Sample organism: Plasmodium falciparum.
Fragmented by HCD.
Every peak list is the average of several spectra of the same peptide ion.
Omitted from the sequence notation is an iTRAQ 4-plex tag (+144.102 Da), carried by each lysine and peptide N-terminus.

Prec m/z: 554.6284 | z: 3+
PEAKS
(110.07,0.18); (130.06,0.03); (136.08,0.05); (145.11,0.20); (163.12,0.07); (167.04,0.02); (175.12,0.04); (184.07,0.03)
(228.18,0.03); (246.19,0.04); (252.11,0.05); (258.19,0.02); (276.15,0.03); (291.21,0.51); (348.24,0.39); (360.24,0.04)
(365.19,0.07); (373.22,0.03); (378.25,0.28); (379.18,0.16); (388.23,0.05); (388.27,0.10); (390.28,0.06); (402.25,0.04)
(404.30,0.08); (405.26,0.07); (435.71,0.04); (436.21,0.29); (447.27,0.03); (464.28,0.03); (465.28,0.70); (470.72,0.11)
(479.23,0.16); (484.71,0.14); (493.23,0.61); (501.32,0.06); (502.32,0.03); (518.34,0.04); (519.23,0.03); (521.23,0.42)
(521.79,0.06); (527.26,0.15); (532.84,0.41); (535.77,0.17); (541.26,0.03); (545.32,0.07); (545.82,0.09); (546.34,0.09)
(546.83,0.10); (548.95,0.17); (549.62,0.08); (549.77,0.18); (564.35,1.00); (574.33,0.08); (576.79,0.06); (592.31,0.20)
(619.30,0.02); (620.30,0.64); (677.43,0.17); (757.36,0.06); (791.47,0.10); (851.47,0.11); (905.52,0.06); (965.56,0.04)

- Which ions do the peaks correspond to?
  y1 291.21, y2 378.25, y3 465.28, y4 564.35, y5 677.43, y6 791.47, y7 905.52, y8++ 521.79, b1 276.15, b3 521.23, b4 620.30, b5 757.36, b5++ 379.18, b6++ 436.21, b7++ 493.23, b8++ 549.77, y2-H2O 360.24, y3-H2O 447.27, y4-H2O 546.34, b7-NH3++ 484.71, b8-NH3++ 541.26, a4 592.31, prec-NH3+++ 548.95, internal HN 252.11, internal HNNI 479.23, immonium H 110.07, cleaved tag 145.11

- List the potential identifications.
  MMNVHNNIVSSK [almost certain, 99%]

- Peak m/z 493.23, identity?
  m/z 493.23 is due to b7++, that is, the first 7 residues (MMNVHNN), charge 2+.

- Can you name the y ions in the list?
  y1, y2, y3, y4, y5, y6, y7 and y8.

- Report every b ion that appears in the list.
  b1, b3, b4, b5, b6, b7 and b8.